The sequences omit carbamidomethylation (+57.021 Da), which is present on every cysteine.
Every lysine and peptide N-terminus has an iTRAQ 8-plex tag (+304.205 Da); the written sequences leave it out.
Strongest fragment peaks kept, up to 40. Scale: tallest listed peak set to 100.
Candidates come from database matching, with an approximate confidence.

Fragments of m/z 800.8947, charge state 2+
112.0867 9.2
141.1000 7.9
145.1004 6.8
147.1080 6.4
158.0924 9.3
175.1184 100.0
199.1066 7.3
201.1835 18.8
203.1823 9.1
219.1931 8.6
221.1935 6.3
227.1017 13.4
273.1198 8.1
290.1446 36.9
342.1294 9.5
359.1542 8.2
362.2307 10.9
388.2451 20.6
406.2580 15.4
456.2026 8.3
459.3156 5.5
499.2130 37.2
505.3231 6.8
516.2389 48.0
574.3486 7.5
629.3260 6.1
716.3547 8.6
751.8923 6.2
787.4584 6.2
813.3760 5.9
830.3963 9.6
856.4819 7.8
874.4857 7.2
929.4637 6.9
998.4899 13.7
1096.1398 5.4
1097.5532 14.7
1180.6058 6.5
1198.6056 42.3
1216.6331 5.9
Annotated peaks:
112.0867 imm R-NH3
158.0924 y1-NH3
175.1184 y1
199.1066 internal PE-CO
227.1017 internal PE
273.1198 y2-NH3
290.1446 y2
342.1294 internal PED
406.2580 b1
499.2130 y4-NH3
505.3231 b2
516.2389 y4
574.3486 b3-H3PO4
629.3260 y5
716.3547 y6
787.4584 b5-H3PO4
813.3760 y7-NH3
830.3963 y7
874.4857 b6-H3PO4
929.4637 y8
998.4899 y9-H3PO4
1097.5532 y10-H3PO4
Peptide: TVS(+79.97)VNSIPEDR - 99%
Chemical formula: C57[13C]7H110N18[15N]O26P; Calculated mass: 1599.7812 Da; Share of listed intensity explained: 67%; Neutral mass: 1599.775 Da

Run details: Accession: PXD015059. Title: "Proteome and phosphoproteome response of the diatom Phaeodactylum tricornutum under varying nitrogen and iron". The sample was taken from Phaeodactylum tricornutum. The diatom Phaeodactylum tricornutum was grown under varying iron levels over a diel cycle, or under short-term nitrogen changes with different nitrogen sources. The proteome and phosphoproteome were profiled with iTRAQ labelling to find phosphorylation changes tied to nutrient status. Conditions of this sample: material: cells; fraction: fraction 2. Spectra from LTQ Orbitrap Velos.